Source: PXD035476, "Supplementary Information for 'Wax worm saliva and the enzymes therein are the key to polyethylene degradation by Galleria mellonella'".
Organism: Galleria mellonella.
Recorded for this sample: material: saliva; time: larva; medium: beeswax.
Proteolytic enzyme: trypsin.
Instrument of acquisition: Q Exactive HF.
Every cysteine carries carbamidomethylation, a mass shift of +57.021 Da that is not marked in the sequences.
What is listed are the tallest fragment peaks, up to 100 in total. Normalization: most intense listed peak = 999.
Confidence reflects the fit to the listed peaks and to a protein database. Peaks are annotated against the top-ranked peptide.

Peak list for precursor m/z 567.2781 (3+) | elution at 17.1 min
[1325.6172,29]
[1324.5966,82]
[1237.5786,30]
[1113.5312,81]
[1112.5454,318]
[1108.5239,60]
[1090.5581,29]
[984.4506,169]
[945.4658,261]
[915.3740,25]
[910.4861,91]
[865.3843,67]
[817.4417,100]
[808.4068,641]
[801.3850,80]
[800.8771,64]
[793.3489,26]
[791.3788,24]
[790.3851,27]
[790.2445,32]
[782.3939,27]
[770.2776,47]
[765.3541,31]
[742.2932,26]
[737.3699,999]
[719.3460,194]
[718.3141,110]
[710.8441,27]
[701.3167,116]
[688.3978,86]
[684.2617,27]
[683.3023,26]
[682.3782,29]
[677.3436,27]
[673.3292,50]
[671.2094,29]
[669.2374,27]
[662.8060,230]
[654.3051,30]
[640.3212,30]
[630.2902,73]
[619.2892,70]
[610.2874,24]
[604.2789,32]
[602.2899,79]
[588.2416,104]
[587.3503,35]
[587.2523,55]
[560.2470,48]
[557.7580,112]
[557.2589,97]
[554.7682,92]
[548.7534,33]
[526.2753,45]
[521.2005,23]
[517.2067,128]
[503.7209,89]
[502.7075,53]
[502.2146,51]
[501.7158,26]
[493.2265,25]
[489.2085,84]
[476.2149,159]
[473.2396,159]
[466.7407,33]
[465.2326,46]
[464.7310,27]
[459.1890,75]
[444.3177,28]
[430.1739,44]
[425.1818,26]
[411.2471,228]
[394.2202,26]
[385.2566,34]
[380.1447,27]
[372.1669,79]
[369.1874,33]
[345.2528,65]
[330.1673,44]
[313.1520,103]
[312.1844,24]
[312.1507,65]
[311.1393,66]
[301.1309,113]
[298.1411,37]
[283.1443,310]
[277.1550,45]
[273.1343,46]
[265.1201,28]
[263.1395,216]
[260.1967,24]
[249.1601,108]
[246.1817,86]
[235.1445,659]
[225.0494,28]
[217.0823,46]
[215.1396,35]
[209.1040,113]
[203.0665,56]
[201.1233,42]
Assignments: 411.2471: y3 +VHR; 526.2753: y4 +D; 640.3212: y5 +N; 737.3699: y6 +P; 369.1874: y6^2; 808.4068: y7 +A; 945.4658: y8 +H; 473.2396: y8^2; 1108.5239: y9 +Y; 554.7682: y9^2; 1237.5786: y10 +E; 619.2892: y10^2; 1324.5966: y11 +S; 662.8060: y11^2; 719.3460: y12^2 +I; 800.8771: y13^2 +Y; 263.1395: b2 +VY; 394.2202: y3-NH3; 312.1507: y5-NH3^2; 790.3851: y7-H2O; 791.3788: y7-NH3; 464.7310: y8-NH3^2; 610.2874: y10-H2O^2; 710.8441: y12-NH3^2; 235.1445: a2; 201.1233: internal IS; 209.1040: internal HA; 217.0823: internal SE; 249.1601: internal YI-CO; 273.1343: internal YH-CO; 277.1550: internal YI; 301.1309: internal YH; 330.1673: internal ISE; 372.1669: internal YHA; 380.1447: internal SEY; 430.1739: internal EYH; 493.2265: internal YISE; 517.2067: internal SEYH; 801.3850: y13^2 M+1
Best candidate: VYISEYHAPNDVHR
Posterior probability: 0.99
Modified residues: none | Chemical formula: C76H110N22O23 | Calculated mass: 1698.8114 Da | Error: +0.6 ppm | Share of listed intensity explained: 57% | Precursor neutral mass: 1698.812 Da | Specificity: one end was not made by the enzyme | Order taken from the database: V12-R14